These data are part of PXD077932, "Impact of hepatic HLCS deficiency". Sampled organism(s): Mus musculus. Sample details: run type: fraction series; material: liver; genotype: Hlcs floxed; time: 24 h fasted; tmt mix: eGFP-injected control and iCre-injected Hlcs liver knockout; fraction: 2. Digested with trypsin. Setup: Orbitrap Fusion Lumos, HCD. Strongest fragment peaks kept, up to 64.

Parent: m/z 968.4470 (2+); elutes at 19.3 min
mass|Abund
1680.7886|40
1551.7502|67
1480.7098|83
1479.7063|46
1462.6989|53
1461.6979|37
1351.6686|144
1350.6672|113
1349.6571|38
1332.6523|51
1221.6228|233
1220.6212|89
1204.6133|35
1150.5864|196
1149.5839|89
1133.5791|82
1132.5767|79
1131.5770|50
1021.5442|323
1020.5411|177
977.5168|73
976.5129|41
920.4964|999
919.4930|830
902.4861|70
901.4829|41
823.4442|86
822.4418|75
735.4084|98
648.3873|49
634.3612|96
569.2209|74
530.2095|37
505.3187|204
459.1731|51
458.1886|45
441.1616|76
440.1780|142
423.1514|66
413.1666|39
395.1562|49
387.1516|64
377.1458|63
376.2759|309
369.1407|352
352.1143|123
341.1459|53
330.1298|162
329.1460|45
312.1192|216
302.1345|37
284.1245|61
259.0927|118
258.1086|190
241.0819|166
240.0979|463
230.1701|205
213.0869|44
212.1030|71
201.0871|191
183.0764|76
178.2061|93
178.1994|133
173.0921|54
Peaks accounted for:
- 376.28: y1+ +K(tmt)
- 505.32: y2+ +E
- 634.36: y3+ +E
- 735.41: y4+ +T
- 822.44: y5+ +S
- 919.49: y6+ +P
- 1020.54: y7+ +T
- 1149.58: y8+ +E
- 1220.62: y9+ +A
- 1349.66: y10+ +E
- 258.11: b2+ +EQ
- 387.15: b3+ +E
- 458.19: b4+ +A
- 901.48: y6-H2O+
- 1131.58: y8-H2O+
- 240.10: b2-H2O+
- 241.08: b2-NH3+
- 369.14: b3-H2O+
- 440.18: b4-H2O+
- 441.16: b4-NH3+
- 569.22: b5-H2O+
- 173.09: int(EA-CO)
- 183.08: int(EA-H2O)
- 201.09: int(EA)
- 259.09: int(EE)
- 284.12: int(AET-H2O)
- 302.13: int(AET)
- 312.12: int(EAE-H2O)
- 329.15: int(QEA)
- 330.13: int(EAE)
- 459.17: int(EAEE)
- 230.17: whole tag
Peptide candidates: {"EQEAEEAETPSTEEK(tmt)": 0.99}
Modified residues: a TMT 6/10/11-plex tag on K15; Molecular formula: C76[13C]4H127N18[15N]O36; Monoisotopic mass: 1934.8796 Da; Error: -0.1 ppm; Cleavages seen: 13 of 14; From protein: m7GpppX diphosphatase (Dcps, Q9DAR7); Location: 13-27; Protein's organism: Mus musculus; Precursor neutral mass: 1934.879 Da; Order taken from the database: E1-Q2